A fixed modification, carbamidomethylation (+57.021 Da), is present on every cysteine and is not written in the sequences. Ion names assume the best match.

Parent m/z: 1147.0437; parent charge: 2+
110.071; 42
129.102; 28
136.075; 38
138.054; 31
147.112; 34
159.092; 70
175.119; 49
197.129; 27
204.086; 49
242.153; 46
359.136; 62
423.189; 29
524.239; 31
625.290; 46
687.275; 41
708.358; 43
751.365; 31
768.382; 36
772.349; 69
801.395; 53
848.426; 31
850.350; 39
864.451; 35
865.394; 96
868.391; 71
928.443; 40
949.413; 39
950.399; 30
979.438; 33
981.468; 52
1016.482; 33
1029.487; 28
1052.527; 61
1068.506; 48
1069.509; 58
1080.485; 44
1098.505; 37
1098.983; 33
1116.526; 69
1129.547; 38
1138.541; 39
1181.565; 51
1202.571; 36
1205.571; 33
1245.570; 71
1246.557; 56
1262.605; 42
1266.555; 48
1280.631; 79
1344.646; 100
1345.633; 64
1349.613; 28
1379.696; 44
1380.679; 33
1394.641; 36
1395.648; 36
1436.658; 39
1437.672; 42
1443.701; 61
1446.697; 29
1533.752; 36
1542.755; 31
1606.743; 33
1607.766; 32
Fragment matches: 147.112 is y1, 865.394 is y8, 979.438 is y9, 1080.485 is y10, 1266.555 is y11, 1394.641 is y12, 242.153 is b2, 129.102 is y1-H2O, 801.395 is y8-CH4SO, 1016.482 is y10-CH4SO, 1202.571 is y11-CH4SO, 768.382 is b7-H2O, 1138.541 is prec-NH3^2, 159.092 is Imm-W, 1395.648 is y12 isotope
Plausible peptides: {"QLNSETLLQWTNPSMM(ox)ANAK": "about even, 55%", "QLNSETLLQWTNPSM(ox)MANAK": "less likely, 35%"}
Taxon: Bos taurus; Measured neutral mass: 2292.073 Da

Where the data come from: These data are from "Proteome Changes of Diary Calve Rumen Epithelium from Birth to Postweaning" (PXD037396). Organism(s): Bos taurus. Recorded for this sample: strain: Holstein; material: rumen epithelium. The peptides result from digestion with trypsin. Instrument: Q Exactive HF (fragmentation by HCD).